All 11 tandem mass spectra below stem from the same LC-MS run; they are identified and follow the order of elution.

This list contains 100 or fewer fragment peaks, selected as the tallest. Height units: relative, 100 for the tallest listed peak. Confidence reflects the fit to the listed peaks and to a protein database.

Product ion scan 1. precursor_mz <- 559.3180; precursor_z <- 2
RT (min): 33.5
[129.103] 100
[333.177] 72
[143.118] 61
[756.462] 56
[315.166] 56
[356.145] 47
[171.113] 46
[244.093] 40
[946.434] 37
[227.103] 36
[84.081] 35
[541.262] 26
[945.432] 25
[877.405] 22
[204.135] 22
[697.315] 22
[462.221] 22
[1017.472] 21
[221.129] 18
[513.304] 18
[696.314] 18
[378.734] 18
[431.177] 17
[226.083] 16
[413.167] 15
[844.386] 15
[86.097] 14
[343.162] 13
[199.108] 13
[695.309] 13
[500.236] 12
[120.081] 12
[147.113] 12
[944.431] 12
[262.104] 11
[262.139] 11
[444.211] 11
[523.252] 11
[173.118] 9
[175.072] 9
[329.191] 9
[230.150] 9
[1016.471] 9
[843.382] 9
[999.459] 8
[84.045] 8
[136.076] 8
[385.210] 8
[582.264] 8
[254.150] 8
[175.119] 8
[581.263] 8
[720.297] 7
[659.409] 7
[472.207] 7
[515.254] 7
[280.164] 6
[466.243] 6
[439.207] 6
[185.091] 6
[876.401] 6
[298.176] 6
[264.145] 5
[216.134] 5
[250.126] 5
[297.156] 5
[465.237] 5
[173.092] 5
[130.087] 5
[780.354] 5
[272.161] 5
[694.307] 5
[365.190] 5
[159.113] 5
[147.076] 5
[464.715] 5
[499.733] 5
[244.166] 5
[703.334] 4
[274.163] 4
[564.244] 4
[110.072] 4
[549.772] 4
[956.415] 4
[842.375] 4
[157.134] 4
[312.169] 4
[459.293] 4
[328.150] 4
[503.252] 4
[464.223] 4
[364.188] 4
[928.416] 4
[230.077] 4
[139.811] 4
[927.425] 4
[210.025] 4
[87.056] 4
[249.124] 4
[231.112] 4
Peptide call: SSSVPSISKPK picked at isotope +1
Match probability: 90%
Matched peaks: 84.081 is Imm-K-17, 86.097 is Imm-L/I, 129.103 is y1-18, 130.087 is y1-17, 147.076 is a2, 147.113 is y1, 175.072 is b2, 244.093 is b3-18, 244.166 is y2, 262.104 is b3, 343.162 is b4-18, 378.734 is y7^2, 459.293 is y4, 659.409 is y6, 756.462 is y7

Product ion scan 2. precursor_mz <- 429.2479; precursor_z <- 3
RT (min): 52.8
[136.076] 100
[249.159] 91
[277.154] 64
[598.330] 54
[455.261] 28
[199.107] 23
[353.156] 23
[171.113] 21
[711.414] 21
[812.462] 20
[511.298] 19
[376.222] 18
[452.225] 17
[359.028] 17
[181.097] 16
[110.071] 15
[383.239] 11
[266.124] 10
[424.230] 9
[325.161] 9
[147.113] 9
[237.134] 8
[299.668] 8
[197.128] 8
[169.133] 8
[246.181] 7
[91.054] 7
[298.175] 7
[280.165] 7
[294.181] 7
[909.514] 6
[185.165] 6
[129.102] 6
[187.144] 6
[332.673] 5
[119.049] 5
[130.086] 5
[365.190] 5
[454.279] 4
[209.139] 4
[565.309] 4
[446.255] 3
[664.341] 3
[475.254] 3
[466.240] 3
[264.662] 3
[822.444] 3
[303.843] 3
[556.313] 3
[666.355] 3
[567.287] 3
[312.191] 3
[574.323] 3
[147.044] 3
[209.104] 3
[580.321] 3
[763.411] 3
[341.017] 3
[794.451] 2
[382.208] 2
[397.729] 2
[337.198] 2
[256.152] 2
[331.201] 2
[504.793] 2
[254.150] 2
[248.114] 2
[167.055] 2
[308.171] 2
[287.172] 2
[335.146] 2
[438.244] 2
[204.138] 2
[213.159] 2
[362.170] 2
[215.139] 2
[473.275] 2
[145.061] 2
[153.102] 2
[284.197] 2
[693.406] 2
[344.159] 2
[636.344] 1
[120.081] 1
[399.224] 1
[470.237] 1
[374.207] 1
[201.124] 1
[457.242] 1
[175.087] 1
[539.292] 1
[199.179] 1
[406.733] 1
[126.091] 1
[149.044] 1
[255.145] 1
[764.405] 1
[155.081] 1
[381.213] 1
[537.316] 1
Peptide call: YIVPTISGAHVK picked at isotope +1
Match probability: 99%
Matched peaks: 110.071 is Imm-H, 129.102 is y1-18, 130.086 is y1-17, 136.076 is Imm-Y, 145.061 is SG internal, 147.113 is y1, 169.133 is VP-28 internal, 171.113 is PT-28 internal, 181.097 is PT-18 internal, 185.165 is IV-28 internal, 187.144 is TI-28 internal, 197.128 is VP internal, 199.107 is PT internal, 201.124 is IS internal, 209.104 is AH internal, 209.139 is HV-28 internal, 213.159 is IV internal, 215.139 is TI internal, 237.134 is HV internal, 246.181 is y2, 249.159 is a2, 256.152 is y5^2, 266.124 is GAH internal, 277.154 is b2, 280.165 is VPT-18 internal, 294.181 is PTI-18 internal, 298.175 is VPT internal, 299.668 is y6^2, 303.843 is y9^3, 308.171 is AHV internal, 312.191 is PTI internal, 353.156 is SGAH internal, 365.190 is GAHV internal, 376.222 is b3, 383.239 is y3, 397.729 is y8-18^2, 399.224 is PTIS internal, 406.733 is y8^2, 446.255 is y9-18^2, 454.279 is y4, 455.261 is y9^2, 473.275 is b4, 504.793 is y10^2, 511.298 is y5, 556.313 is b5-18, 574.323 is b5, 580.321 is y6-18, 598.330 is y6, 693.406 is y7-18, 711.414 is y7, 794.451 is y8-18, 812.462 is y8, 909.514 is y9

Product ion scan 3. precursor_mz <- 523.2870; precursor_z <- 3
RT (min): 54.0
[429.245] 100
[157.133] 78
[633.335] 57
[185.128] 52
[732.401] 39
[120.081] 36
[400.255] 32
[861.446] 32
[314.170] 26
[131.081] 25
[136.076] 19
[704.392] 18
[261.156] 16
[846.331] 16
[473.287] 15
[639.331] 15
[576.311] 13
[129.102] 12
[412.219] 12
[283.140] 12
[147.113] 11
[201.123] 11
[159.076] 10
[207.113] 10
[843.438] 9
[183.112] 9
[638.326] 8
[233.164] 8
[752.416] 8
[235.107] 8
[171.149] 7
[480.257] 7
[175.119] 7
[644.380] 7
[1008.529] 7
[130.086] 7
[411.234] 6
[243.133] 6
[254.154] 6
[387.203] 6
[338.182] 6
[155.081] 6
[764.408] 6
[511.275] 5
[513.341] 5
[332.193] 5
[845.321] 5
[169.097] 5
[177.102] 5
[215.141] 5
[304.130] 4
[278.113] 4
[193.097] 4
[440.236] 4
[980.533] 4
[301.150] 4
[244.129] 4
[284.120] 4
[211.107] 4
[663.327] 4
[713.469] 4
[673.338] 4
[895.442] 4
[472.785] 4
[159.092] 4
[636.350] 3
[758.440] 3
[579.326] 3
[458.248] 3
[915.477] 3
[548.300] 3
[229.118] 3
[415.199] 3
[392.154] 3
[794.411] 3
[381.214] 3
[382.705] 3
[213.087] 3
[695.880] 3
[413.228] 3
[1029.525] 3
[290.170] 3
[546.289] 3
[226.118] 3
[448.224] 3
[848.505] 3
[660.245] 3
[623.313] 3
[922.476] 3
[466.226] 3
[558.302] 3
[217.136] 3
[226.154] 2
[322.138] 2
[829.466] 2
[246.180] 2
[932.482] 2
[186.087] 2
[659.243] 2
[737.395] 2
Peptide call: SAPRPEVGQMLPGVK picked at isotope +2
Match probability: 90%
Matched peaks: 129.102 is y1-18, 130.086 is y1-17, 131.081 is a2, 147.113 is y1, 159.076 is b2, 246.180 is y2, 400.255 is y4, 513.341 is y5, 638.326 is b6, 639.331 is b6+i, 644.380 is y6, 695.880 is y13-17^2, 704.392 is y13^2, 737.395 is b7, 794.411 is b8, 829.466 is y8, 922.476 is b9

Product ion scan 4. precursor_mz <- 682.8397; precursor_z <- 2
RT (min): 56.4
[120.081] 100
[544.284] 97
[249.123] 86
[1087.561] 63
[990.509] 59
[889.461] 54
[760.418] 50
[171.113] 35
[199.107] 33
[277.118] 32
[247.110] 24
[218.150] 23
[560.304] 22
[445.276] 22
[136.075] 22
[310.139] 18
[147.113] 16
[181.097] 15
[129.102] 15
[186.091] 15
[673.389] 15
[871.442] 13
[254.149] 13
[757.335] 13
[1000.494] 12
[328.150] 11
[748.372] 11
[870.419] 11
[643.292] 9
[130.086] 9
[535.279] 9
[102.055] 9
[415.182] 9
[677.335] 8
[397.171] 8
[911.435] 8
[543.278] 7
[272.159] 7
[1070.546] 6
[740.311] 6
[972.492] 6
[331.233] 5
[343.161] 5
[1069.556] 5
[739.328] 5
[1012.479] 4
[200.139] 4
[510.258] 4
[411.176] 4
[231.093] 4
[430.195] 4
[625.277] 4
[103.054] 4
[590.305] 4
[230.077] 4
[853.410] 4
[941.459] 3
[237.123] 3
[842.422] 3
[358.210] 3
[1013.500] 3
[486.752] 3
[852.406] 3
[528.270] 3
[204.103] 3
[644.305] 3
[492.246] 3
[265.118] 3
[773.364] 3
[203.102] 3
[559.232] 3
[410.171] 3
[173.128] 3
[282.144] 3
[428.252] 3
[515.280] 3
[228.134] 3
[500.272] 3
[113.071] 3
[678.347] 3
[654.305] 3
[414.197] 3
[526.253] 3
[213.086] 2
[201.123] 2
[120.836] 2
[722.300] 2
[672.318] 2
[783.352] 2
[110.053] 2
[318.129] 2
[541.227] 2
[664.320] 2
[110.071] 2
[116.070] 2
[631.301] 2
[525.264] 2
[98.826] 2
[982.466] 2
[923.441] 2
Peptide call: FEPTESIDNIAK picked at isotope +1
Match probability: 99%
Matched peaks: 102.055 is Imm-E, 120.081 is Imm-F, 129.102 is y1-18, 130.086 is y1-17, 147.113 is y1, 171.113 is PT-28 internal, 181.097 is PT-18 internal, 199.107 is PT internal, 200.139 is y2-18, 201.123 is y2-17, 218.150 is y2, 228.134 is NI internal, 230.077 is DN internal, 249.123 is a2, 277.118 is b2, 310.139 is EPT-18 internal, 318.129 is TES internal, 328.150 is EPT internal, 331.233 is y3, 343.161 is IDN internal, 414.197 is DNIA internal, 415.182 is PTES internal, 428.252 is y4-17, 430.195 is SIDN internal, 445.276 is y4, 486.752 is y9-18^2, 535.279 is y10-18^2, 543.278 is y5-17, 544.284 is y10^2, 560.304 is y5, 643.292 is PTESID internal, 673.389 is y6, 760.418 is y7, 871.442 is y8-18, 889.461 is y8, 972.492 is y9-18, 990.509 is y9, 1069.556 is y10-18, 1087.561 is y10

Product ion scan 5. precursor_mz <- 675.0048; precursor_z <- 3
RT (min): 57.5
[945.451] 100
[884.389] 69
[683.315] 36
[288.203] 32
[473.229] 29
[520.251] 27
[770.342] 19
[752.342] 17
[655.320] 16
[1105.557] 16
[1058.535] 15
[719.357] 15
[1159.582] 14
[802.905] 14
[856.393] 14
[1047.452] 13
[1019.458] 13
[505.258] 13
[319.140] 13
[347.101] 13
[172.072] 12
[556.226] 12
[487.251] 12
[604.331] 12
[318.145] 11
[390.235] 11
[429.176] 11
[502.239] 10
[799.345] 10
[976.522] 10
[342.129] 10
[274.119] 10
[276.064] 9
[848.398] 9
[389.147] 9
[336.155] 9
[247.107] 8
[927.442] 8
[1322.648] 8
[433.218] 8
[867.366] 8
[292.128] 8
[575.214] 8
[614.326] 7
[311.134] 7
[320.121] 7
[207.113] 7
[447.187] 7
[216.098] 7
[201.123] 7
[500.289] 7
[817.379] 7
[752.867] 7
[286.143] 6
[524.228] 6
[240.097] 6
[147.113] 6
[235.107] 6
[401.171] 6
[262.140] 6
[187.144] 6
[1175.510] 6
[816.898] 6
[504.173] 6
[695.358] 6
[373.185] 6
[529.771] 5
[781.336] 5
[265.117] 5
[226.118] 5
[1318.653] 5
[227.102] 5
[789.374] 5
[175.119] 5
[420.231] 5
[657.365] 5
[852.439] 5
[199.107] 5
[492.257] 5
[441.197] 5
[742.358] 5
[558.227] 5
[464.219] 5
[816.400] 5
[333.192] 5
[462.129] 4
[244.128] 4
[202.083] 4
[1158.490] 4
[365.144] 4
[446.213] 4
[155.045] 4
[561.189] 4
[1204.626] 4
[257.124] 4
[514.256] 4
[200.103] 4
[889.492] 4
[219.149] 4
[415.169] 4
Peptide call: GNFVSQANVESFKNPDIR picked at isotope +1
Match probability: 90%
Matched peaks: 155.045 is b2-17, 172.072 is b2, 175.119 is y1, 288.203 is y2, 319.140 is b3, 614.326 is y5, 695.358 is y12^2, 752.867 is b14-18^2, 802.905 is y14^2, 852.439 is y15^2, 889.492 is y7, 976.522 is y8, 1105.557 is y9, 1204.626 is y10

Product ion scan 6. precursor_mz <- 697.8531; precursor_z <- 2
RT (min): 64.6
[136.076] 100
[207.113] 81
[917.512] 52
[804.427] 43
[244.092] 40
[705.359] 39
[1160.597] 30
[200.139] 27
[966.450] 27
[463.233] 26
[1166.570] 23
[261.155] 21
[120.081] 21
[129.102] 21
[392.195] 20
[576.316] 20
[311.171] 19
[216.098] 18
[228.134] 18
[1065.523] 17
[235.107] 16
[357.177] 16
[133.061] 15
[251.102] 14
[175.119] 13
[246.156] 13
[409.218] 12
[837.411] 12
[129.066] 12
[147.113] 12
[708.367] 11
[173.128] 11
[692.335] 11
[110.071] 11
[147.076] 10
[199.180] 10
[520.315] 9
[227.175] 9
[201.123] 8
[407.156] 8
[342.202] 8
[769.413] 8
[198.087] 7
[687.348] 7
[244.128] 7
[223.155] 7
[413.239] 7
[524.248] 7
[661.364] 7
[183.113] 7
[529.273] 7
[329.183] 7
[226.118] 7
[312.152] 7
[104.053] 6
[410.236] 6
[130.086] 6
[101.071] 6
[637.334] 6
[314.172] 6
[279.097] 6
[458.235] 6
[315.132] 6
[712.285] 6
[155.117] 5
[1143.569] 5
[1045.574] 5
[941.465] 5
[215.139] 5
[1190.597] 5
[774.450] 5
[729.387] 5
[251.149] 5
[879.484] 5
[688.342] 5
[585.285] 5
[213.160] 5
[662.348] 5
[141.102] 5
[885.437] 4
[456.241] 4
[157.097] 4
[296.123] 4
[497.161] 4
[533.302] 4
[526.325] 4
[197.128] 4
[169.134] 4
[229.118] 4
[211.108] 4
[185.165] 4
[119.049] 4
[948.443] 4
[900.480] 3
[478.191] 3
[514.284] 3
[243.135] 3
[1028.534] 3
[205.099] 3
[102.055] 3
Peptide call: AYN(+0.98)QLVELAMNK
Match probability: 98%
Matched peaks: 101.071 is Imm-Q, 102.055 is Imm-E, 104.053 is Imm-M, 129.102 is y1-18, 130.086 is y1-17, 136.076 is Imm-Y, 147.113 is y1, 185.165 is LV-28 internal, 201.123 is VE-28 internal, 207.113 is a2, 211.108 is VE-18 internal, 213.160 is LV internal, 215.139 is EL-28 internal, 216.098 is N(+0.98)Q-28 internal, 229.118 is VE internal, 235.107 is b2, 243.135 is EL internal, 244.092 is N(+0.98)Q internal, 244.128 is y2-17, 251.102 is YN(+0.98)-28 internal, 261.155 is y2, 279.097 is YN(+0.98) internal, 314.172 is ELA internal, 342.202 is LVE internal, 357.177 is N(+0.98)QL internal, 392.195 is y3, 407.156 is YN(+0.98)Q internal, 413.239 is VELA internal, 463.233 is y4, 478.191 is b4, 514.284 is y9-18^2, 576.316 is y5, 687.348 is y6-18, 705.359 is y6, 804.427 is y7, 900.480 is y8-17, 917.512 is y8, 1028.534 is y9-17, 1045.574 is y9, 1143.569 is y10-17, 1160.597 is y10

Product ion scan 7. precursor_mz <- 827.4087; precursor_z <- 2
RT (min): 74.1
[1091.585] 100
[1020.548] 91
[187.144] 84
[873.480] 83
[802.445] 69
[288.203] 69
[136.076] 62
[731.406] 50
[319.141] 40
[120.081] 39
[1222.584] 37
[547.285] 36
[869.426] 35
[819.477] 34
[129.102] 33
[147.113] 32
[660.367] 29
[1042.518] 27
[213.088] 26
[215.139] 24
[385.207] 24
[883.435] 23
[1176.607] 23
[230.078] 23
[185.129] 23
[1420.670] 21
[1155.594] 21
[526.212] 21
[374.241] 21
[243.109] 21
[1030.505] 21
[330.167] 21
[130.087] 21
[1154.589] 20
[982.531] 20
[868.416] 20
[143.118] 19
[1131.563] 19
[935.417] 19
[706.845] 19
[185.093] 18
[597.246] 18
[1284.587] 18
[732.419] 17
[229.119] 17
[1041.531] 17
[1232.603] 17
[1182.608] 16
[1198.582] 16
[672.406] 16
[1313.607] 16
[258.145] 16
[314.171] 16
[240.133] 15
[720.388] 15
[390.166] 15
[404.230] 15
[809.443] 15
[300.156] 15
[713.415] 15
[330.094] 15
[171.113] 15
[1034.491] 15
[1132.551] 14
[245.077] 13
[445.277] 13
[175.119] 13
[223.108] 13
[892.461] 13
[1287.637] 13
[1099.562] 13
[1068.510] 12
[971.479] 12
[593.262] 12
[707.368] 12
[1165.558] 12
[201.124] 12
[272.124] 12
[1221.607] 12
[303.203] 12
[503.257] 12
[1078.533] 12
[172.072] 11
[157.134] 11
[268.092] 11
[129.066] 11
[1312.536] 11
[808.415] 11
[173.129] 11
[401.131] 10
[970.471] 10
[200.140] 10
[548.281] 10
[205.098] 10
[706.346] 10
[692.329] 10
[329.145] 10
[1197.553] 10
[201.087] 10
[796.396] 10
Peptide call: FGNIGSWNAFN(+0.98)GLQK
Match probability: 85%
Matched peaks: 120.081 is Imm-F, 129.102 is y1-18, 130.087 is y1-17, 147.113 is y1, 205.098 is b2, 258.145 is y2-17, 319.141 is b3, 445.277 is y4, 707.368 is y6, 892.461 is y8, 1078.533 is y9, 1165.558 is y10, 1222.584 is y11

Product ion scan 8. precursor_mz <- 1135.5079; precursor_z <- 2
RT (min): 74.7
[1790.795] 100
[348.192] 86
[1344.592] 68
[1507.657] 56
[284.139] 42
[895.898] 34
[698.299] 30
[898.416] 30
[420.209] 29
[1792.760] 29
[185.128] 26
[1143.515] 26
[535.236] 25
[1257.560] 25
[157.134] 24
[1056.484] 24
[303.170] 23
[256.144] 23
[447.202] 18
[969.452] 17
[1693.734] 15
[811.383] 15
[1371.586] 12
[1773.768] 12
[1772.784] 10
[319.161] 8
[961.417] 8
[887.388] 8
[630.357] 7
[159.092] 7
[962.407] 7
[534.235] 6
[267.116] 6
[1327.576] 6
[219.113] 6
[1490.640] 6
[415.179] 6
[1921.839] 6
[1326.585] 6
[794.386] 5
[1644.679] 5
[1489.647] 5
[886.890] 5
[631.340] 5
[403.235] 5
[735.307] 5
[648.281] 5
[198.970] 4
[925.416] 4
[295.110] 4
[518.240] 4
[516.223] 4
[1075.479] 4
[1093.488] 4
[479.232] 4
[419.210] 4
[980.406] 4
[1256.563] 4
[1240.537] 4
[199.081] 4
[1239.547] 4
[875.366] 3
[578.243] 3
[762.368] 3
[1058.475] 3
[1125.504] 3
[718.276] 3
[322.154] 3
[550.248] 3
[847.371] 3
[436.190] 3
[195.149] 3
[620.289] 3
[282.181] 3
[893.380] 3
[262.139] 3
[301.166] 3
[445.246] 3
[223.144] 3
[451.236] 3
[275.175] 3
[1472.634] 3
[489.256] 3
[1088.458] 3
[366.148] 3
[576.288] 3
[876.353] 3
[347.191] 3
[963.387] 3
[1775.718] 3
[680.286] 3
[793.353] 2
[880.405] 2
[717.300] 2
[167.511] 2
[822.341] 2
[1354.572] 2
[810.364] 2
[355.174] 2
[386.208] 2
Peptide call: AIYMPWYSNSSASLYDTGDK picked at isotope +1
Match probability: 99%
Matched peaks: 157.134 is a2, 159.092 is Imm-W, 185.128 is b2, 256.144 is PW-28 internal, 262.139 is y2, 267.116 is YM-28 internal, 284.139 is PW internal, 295.110 is YM internal, 319.161 is y3, 348.192 is b3, 415.179 is MPW internal, 420.209 is y4, 447.202 is PWY internal, 451.236 is a4, 479.232 is b4, 534.235 is PWYS internal, 535.236 is y5, 576.288 is b5, 578.243 is YMPW internal, 648.281 is PWYSN internal, 680.286 is y6-18, 698.299 is y6, 735.307 is PWYSNS internal, 762.368 is b6, 811.383 is y7, 847.371 is y15^2, 880.405 is y8-18, 886.890 is y16-18^2, 887.388 is y16-17^2, 895.898 is y16^2, 898.416 is y8, 961.417 is y17^2, 969.452 is y9, 1056.484 is y10, 1125.504 is y11-18, 1143.515 is y11, 1239.547 is y12-18, 1240.537 is y12-17, 1257.560 is y12, 1326.585 is y13-18, 1327.576 is y13-17, 1344.592 is y13, 1354.572 is b12-17, 1489.647 is y14-18, 1490.640 is y14-17, 1507.657 is y14, 1693.734 is y15, 1772.784 is y16-18, 1773.768 is y16-17, 1790.795 is y16, 1921.839 is y17

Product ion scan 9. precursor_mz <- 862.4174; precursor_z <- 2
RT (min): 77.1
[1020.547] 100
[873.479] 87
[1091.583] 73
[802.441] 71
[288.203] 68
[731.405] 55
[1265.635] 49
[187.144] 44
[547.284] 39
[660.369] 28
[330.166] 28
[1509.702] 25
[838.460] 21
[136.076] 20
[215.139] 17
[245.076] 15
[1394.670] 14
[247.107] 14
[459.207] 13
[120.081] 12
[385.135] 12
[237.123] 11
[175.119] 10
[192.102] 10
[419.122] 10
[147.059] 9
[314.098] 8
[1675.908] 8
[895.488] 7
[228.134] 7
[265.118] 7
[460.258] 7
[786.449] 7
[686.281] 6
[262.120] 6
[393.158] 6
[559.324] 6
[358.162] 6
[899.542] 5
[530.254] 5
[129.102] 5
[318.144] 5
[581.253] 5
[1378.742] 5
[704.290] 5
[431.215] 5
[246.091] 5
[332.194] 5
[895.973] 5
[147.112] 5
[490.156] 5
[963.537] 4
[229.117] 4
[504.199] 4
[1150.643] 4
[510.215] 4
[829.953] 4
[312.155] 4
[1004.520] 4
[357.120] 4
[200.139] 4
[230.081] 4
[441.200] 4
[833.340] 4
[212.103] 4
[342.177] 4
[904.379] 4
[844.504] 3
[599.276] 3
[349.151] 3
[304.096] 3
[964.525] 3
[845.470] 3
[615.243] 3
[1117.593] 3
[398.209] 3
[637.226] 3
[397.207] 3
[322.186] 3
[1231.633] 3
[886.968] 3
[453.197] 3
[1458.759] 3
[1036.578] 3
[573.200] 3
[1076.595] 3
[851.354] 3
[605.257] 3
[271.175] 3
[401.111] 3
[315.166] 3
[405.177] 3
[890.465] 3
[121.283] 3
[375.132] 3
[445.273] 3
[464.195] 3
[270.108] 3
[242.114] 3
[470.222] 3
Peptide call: TLDEC(+71.04)AFAAAISGDLR
Match probability: 90%
Matched peaks: 120.081 is Imm-F, 175.119 is y1, 187.144 is a2, 215.139 is b2, 229.117 is LD internal, 245.076 is DE internal, 246.091 is C(+71.04)A internal, 271.175 is y2-17, 288.203 is y2, 304.096 is EC(+71.04) internal, 312.155 is b3-18, 330.166 is b3, 357.120 is EC(+71.04)A-18 internal, 358.162 is LDE internal, 375.132 is EC(+71.04)A internal, 393.158 is C(+71.04)AF internal, 401.111 is DEC(+71.04)-18 internal, 419.122 is DEC(+71.04) internal, 431.215 is a4, 441.200 is b4-18, 459.207 is b4, 464.195 is C(+71.04)AFA internal, 530.254 is y5-17, 547.284 is y5, 615.243 is b5-18, 660.369 is y6, 686.281 is b6-18, 704.290 is b6, 731.405 is y7, 802.441 is y8, 851.354 is b7, 873.479 is y9, 904.379 is b8-18, 1020.547 is y10, 1091.583 is y11, 1265.635 is y12, 1394.670 is y13, 1509.702 is y14

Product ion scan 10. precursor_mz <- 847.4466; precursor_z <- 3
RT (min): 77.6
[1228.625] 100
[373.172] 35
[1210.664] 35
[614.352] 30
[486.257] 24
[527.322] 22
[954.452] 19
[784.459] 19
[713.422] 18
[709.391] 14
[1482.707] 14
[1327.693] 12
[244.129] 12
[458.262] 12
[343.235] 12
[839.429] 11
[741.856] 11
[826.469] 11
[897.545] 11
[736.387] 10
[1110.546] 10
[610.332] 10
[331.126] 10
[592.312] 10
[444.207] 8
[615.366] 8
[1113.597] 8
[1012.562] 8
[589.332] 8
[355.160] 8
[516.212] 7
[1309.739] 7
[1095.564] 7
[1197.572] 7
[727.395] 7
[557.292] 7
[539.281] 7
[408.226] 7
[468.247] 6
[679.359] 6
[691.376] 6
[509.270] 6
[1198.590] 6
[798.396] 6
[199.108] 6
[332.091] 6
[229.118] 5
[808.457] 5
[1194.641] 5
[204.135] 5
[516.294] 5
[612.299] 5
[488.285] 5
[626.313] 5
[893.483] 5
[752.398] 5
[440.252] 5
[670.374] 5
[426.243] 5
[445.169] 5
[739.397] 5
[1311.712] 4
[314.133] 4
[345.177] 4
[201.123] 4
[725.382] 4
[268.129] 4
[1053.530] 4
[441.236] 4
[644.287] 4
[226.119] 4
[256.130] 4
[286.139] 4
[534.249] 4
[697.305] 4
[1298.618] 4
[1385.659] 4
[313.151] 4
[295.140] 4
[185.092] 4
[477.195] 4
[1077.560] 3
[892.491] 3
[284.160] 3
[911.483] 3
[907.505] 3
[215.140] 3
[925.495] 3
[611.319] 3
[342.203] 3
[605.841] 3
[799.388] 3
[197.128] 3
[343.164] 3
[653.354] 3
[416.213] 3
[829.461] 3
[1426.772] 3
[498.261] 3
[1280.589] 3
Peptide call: TNDLLLSVSLPSTSGVDSYTGNIGK picked at isotope +2
Match probability: 90%
Matched peaks: 204.135 is y2, 331.126 is b3, 416.213 is a4, 444.207 is b4, 488.285 is y5, 539.281 is b5-18, 557.292 is b5, 589.332 is y6, 653.354 is b6-17, 670.374 is b6, 739.397 is b7-18, 741.856 is y15^2, 752.398 is y7, 798.396 is y16^2, 839.429 is y8, 925.495 is b9-18, 954.452 is y9, 1053.530 is y10, 1110.546 is y11, 1197.572 is y12, 1298.618 is y13, 1385.659 is y14, 1482.707 is y15

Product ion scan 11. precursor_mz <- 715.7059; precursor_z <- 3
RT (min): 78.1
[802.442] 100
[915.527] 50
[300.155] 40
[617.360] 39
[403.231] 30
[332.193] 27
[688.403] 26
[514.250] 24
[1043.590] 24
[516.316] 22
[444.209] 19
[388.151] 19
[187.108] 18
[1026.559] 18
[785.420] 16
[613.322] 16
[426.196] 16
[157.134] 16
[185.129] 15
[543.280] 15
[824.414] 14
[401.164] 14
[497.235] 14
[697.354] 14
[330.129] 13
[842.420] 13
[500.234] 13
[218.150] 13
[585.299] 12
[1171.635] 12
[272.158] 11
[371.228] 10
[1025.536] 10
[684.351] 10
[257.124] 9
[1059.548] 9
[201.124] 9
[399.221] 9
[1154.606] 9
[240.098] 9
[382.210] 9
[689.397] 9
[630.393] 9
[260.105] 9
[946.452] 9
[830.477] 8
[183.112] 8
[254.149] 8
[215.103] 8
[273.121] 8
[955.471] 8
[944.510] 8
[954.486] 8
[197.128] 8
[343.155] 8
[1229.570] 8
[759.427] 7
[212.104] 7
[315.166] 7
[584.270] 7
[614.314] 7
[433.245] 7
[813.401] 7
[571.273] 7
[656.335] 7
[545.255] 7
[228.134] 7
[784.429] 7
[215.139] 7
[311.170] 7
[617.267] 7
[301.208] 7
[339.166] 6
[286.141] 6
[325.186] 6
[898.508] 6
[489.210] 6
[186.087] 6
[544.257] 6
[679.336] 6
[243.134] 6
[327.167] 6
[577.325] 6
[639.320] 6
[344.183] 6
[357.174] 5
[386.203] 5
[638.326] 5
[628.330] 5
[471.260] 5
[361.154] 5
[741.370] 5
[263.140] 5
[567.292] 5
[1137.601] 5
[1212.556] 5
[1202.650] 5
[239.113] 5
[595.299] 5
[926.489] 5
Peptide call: LADVDVAGTMQQINATLANAK picked at isotope +1
Match probability: 99%
Matched peaks: 157.134 is a2, 185.129 is b2, 186.087 is NA internal, 187.108 is DV-28 internal, 197.128 is TL-18 internal, 201.124 is y2-17, 215.103 is DV internal, 215.139 is TL internal, 218.150 is y2, 228.134 is IN internal, 257.124 is QQ internal, 260.105 is MQ internal, 272.158 is a3, 286.141 is ADV internal, 300.155 is b3, 315.166 is y3-17, 330.129 is DVD internal, 332.193 is y3, 361.154 is TMQ internal, 371.228 is a4, 386.203 is y4-17, 399.221 is b4, 401.164 is ADVD internal, 403.231 is y4, 489.210 is TMQQ internal, 514.250 is b5, 516.316 is y5, 577.325 is y11-18^2, 595.299 is b6-18, 613.322 is b6, 617.360 is y6, 684.351 is b7, 688.403 is y7, 741.370 is b8, 784.429 is y8-18, 785.420 is y8-17, 802.442 is y8, 824.414 is b9-18, 842.420 is b9, 898.508 is y9-17, 915.527 is y9, 955.471 is b10-18, 1026.559 is y10-17, 1043.590 is y10, 1154.606 is y11-17, 1171.635 is y11, 1212.556 is b12-17, 1229.570 is b12

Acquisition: Species: Segatella baroniae B14. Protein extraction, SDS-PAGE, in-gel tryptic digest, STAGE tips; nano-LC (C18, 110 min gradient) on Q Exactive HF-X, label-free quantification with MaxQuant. Sample conditions: strain: B14; material: cells; medium: M2-B. enzyme=trypsin. Fragmentation | HCD.